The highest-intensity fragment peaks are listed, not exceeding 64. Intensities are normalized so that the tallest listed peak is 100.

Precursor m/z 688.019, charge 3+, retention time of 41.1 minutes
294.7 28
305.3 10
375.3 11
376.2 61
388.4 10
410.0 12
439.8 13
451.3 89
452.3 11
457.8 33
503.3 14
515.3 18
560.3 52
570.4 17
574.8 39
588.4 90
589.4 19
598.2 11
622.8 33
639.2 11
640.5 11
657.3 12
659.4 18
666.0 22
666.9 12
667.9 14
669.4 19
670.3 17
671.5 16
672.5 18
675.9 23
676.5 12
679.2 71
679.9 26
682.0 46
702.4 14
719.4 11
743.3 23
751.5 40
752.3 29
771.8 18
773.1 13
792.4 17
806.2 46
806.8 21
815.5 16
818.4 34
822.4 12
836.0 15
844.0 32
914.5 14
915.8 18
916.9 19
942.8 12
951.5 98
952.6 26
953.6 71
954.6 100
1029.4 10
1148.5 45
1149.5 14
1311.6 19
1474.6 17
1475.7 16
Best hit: (+304.21)-APSEESQDYYHK(+304.21)
Chance of being right: 0.99
PTMs: a TMTpro tag on the N-terminus and a TMTpro tag on K12
Monoisotopic mass: 2061.0300 Da
Cleavages seen: 8 of 11
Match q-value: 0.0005
Taxon: Homo sapiens
What each peak is:
294.7 28 y2^2
305.3 10 unassigned
375.3 11 unassigned
376.2 61 b1
388.4 10 unassigned
410.0 12 unassigned
439.8 13 unassigned
451.3 89 y1
452.3 11 y1+i
457.8 33 y4^2
503.3 14 unassigned
515.3 18 y5^2
560.3 52 b3
570.4 17 y6-H2O^2 or y2-H2O
574.8 39 b8^2
588.4 90 y2
589.4 19 y2+i
598.2 11 unassigned
622.8 33 y7^2
639.2 11 unassigned
640.5 11 unassigned
657.3 12 unassigned
659.4 18 unassigned
666.0 22 unassigned
666.9 12 unassigned
667.9 14 unassigned
669.4 19 unassigned
670.3 17 unassigned
671.5 16 unassigned
672.5 18 unassigned
675.9 23 unassigned
676.5 12 unassigned
679.2 71 unassigned
679.9 26 unassigned
682.0 46 prec-H2O^3
702.4 14 unassigned
719.4 11 unassigned
743.3 23 unassigned
751.5 40 y3
752.3 29 unassigned
771.8 18 unassigned
773.1 13 unassigned
792.4 17 unassigned
806.2 46 b11^2
806.8 21 unassigned
815.5 16 unassigned
818.4 34 b5
822.4 12 unassigned
836.0 15 unassigned
844.0 32 y11^2
914.5 14 y4
915.8 18 unassigned
916.9 19 unassigned
942.8 12 unassigned
951.5 98 unassigned
952.6 26 unassigned
953.6 71 unassigned
954.6 100 unassigned
1029.4 10 y5
1148.5 45 b8
1149.5 14 b8+i
1311.6 19 b9
1474.6 17 b10
1475.7 16 b10+i

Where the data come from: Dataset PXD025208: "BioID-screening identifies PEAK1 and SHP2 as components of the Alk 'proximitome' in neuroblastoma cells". The sample originates from Homo sapiens. Streptavidin pull-down of biotinylated proteins, on-bead LysC/trypsin digestion, TMTpro 16-plex labelling, high-pH reversed-phase fractionation into 5 fractions; nanoLC C18 on Orbitrap Fusion Lumos, SPS-MS3 reporter quantitation. Sample details: strain: neuroblastoma cell line expressing inducible ALK-BirA*; material: cells; extract: streptavidin pull-down of biotinylated proteins. Protein digestion was performed with trypsin. Mass spectrometer: Orbitrap Fusion Lumos. Fragmentation method: CID. Expect fragment mass errors of up to 0.5 m/z.